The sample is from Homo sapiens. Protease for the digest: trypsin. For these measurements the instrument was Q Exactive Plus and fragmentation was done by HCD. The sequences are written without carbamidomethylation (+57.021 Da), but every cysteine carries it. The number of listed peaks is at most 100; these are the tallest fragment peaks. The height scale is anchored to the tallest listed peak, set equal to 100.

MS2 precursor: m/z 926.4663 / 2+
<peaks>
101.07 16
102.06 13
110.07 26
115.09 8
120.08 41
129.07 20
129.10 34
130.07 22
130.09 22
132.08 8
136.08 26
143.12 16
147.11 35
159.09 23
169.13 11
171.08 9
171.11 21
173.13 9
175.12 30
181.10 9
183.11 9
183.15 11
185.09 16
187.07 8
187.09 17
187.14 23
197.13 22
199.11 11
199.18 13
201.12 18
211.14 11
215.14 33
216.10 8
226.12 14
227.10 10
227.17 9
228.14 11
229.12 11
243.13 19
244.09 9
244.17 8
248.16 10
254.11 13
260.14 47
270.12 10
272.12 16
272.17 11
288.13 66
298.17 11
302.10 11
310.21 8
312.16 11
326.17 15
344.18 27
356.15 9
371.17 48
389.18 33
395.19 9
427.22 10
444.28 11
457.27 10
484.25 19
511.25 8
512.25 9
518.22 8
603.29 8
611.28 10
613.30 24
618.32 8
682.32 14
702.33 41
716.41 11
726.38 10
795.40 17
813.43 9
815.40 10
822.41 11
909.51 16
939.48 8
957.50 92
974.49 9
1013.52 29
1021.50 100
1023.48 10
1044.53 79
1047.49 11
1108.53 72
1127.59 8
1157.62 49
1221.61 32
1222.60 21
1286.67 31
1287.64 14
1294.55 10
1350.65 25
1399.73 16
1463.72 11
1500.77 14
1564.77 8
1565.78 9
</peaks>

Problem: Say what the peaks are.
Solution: 175.12 = y1, 611.28 = y5, 682.32 = y6, 795.40 = y7, 1021.50 = y9, 511.25 = y9²⁺, 1108.53 = y10, 1221.61 = y11, 1350.65 = y12, 1463.72 = y13, 1564.77 = y14, 288.13 = b2, 389.18 = b3, 1044.53 = y10-CH4SO, 1157.62 = y11-CH4SO, 1399.73 = y13-CH4SO, 270.12 = b2-H2O, 371.17 = b3-H2O, 484.25 = b4-H2O, 613.30 = b5-H2O, 726.38 = b6-H2O, 813.43 = b7-H2O, 260.14 = a2, 298.17 = int. LSP, 326.17 = int. TLE-H2O, 344.18 = int. TLE, 457.27 = int. TLEL, 102.06 = immonium E, 159.09 = immonium W, 1565.78 = y14 isotope

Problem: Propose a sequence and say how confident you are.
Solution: {"TWTLELSPELASM[Oxidation]TTR": "secure, 99%"}

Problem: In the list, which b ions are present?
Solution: b2 and b3.